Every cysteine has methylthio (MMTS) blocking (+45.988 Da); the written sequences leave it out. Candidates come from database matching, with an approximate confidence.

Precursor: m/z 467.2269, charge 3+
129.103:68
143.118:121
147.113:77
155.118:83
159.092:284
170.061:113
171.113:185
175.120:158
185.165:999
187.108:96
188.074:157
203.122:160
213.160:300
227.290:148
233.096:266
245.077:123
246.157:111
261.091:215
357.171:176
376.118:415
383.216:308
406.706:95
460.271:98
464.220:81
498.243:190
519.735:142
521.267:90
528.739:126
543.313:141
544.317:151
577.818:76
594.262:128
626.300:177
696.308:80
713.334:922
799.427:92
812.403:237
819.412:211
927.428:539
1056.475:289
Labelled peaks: y1 (175.120) | y2 (246.157) | y3 (383.216) | y4 (498.243) | y5 (626.300) | y6 (713.334) | y6++ (357.171) | y7 (812.403) | y7++ (406.706) | y8 (927.428) | y8++ (464.220) | y9 (1056.475) | y9++ (528.739) | y10++ (594.262) | b2 (213.160) | y6-NH3 (696.308) | y9-H2O++ (519.735) | a2 (185.165) | internal VS (187.108) | internal ME-CO (233.096) | internal ED (245.077) | internal ME (261.091) | internal MED (376.118)
Best candidate: LVMEDVSQDHAR [99%]
Mods: none | Molecular formula: C57H94N18O21S | Precursor mass error: +1.9 ppm | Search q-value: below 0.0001 | Peptide ends: one end was not made by the enzyme | Residues whose order the peaks leave open: L1-V2

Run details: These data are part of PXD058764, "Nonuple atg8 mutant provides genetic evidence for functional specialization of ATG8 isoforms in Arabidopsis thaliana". Sample origin: Arabidopsis thaliana. Recorded for this sample: strain: Col-0; material: seedlings, 7-day-old; extract: streptavidin pull-down of biotinylated proteins, on-bead trypsin digest. Digestion: trypsin. Spectra were recorded on Orbitrap Exploris 480 using HCD fragmentation.